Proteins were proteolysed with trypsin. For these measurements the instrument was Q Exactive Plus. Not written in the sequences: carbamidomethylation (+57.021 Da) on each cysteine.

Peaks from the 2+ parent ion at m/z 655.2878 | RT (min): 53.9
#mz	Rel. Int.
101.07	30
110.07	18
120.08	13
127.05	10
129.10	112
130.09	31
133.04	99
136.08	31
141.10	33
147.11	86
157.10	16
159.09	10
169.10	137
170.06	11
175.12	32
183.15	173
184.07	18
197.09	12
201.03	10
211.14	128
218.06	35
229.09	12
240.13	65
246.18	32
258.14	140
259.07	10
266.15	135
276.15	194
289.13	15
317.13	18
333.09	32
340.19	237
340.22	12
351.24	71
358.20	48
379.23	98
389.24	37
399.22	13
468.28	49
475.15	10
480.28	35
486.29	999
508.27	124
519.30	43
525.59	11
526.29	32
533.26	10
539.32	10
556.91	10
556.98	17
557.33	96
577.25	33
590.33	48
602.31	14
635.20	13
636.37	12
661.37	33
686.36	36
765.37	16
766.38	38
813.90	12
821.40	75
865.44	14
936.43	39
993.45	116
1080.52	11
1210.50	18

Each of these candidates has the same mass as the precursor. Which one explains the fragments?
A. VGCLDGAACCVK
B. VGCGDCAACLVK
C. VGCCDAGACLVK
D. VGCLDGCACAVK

Option B: VGCGDCAACLVK. Matching the b and y ions to the spectrum gives 7 for A, 12 for B, 9 for C and 7 for D.

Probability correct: 0.99
Assignments:
147.11 y1
246.18 y2
519.30 y4
590.33 y5
661.37 y6
821.40 y7
936.43 y8
993.45 y9
577.25 y10²⁺
1210.50 y11
157.10 b2
317.13 b3
130.09 y1-NH3
129.10 a2
289.13 a3
133.04 C(cam) immonium